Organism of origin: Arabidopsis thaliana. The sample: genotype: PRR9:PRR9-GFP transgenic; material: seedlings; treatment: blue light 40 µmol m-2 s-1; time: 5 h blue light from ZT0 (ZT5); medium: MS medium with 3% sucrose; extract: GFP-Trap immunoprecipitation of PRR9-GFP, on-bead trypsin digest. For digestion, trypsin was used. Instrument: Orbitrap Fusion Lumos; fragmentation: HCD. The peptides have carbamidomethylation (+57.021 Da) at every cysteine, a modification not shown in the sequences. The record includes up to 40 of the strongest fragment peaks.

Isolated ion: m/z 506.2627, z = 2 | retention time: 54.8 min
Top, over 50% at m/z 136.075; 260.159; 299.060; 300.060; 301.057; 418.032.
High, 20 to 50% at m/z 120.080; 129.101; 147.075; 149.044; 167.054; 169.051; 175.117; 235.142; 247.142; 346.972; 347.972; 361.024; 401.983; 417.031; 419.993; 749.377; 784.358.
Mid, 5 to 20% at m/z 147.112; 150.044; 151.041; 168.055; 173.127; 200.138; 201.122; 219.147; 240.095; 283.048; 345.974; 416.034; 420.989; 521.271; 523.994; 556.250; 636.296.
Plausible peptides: {"YVIDSGMVK": "firm, 98%"}
Error: +0.2 ppm | Share of listed intensity explained: 18% | Neutral mass: 1010.511 Da | Order not shown by the fragments: Y1-V2, S5-V8
Peak assignments: y1 (147.112), y5 (521.271), y6 (636.296), y7 (749.377), y1-H2O (129.101), a2 (235.142), Imm-Y (136.075)